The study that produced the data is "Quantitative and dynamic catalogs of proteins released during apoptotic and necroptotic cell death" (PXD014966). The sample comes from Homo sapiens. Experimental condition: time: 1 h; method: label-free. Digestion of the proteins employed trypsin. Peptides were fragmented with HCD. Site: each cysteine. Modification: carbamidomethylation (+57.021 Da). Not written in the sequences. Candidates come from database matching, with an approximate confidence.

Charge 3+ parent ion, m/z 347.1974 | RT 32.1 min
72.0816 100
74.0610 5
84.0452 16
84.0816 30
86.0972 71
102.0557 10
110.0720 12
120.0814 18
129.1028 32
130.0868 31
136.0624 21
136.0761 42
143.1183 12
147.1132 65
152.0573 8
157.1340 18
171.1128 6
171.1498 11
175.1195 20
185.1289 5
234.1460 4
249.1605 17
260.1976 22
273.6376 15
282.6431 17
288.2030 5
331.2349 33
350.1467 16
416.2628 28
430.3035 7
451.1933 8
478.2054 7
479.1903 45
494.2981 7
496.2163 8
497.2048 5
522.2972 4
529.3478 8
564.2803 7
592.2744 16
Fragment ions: Imm-V = 72.0816, y1++ = 74.0610, Imm-E-H2O = 84.0452, Imm-K-NH3 = 84.0816, Imm-L/I = 86.0972, a1 = 102.0557, Imm-H = 110.0720, y1-H2O = 129.1028, y1-NH3 = 130.0868, internal VA-CO = 143.1183, y1 = 147.1132, internal AL-CO = 157.1340, internal VA = 171.1128, internal AL = 185.1289, y2 = 260.1976, y3 = 331.2349, b3-H2O = 350.1467, y4 = 430.3035, b4-H2O = 479.1903, b4 = 497.2048, b5-H2O = 592.2744
Match: ETHEIVALK
Reliability: 0.95
Calculated monoisotopic mass: 1038.5710 Da | Error: -0.6 ppm | Matched intensity: 69% | Precursor neutral mass: 1038.570 Da | Order not fixed by the main ion series: E1-E4